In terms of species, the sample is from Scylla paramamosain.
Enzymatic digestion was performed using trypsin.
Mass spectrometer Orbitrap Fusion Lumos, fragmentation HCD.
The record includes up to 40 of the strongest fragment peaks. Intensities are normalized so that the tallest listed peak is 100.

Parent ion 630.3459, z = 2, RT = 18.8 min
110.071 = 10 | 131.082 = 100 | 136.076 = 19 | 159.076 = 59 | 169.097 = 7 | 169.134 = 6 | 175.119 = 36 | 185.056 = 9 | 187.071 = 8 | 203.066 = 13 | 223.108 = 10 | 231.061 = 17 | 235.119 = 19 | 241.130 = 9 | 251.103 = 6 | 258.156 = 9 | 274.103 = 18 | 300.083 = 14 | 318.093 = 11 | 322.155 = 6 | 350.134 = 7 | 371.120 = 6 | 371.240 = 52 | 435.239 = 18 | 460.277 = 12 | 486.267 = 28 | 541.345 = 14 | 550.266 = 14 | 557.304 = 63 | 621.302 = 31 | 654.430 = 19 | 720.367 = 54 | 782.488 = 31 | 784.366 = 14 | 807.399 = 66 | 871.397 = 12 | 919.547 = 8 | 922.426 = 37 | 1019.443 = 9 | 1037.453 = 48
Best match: AGDPHQLGPVIR (prob. 90%)
Modified residues: none
Elemental formula: C55H90N18O16
Precursor mass error: -0.8 ppm
Intensity explained: 14%
Backbone bonds with an ion: 5 of 11
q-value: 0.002
From protein: RNA helicase (O3P69_009134, A0AAW0TAG5)
Location: 602-613
Measured neutral mass: 1258.677 Da
Peptide ends: one end was not made by the enzyme
Labelled peaks: 175.119: y1 | 782.488: y7 | 654.430: y6 | 541.345: y5 | 460.277: y8^2 | 110.071: Imm-H | 919.547: y8